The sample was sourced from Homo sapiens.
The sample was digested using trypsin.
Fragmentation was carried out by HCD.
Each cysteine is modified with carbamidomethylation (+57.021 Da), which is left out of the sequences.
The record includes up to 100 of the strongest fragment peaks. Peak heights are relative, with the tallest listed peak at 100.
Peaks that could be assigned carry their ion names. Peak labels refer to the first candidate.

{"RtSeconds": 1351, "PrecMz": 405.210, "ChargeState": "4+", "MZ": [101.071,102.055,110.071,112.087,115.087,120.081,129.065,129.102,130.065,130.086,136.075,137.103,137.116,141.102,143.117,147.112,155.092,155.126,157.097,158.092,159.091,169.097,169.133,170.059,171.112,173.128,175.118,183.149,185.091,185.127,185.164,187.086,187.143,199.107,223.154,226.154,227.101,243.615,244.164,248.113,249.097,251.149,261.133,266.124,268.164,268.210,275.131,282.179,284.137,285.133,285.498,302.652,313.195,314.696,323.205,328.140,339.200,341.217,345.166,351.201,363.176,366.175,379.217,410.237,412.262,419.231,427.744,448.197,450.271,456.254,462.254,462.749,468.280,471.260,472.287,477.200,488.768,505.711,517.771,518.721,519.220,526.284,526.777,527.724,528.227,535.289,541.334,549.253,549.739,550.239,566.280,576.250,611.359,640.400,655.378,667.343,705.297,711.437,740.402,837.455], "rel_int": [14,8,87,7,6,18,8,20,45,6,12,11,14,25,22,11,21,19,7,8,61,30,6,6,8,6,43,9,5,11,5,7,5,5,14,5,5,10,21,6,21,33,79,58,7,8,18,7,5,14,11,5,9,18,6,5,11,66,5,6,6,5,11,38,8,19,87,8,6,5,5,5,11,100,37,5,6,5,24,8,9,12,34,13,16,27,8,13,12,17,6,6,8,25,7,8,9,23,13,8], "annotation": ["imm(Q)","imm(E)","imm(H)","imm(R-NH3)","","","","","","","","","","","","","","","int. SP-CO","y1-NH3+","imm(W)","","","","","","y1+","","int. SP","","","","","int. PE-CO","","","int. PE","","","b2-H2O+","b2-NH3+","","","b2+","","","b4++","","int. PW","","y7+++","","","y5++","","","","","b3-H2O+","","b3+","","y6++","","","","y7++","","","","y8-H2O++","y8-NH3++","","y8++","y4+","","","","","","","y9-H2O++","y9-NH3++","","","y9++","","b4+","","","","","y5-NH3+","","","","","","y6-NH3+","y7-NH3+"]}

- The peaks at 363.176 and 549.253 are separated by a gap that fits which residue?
  The two peaks differ by 186.077; this matches tryptophan (W), residue mass 186.079.

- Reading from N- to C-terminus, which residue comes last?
  It is arginine (R).

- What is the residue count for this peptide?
  The peptide has 13 residues.

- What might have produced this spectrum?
  HQPWQSPERPLSR
Match probability: 99%
Likely interfering peptide: PAVSLPPK [z=2] - 147.112 (y1+), 169.097 (b2+), 244.164 (y2+), 268.164 (b3+), 341.217 (y3+), 468.280 (b5+), 541.334 (y5+), 640.400 (y6+), 711.437 (y7+)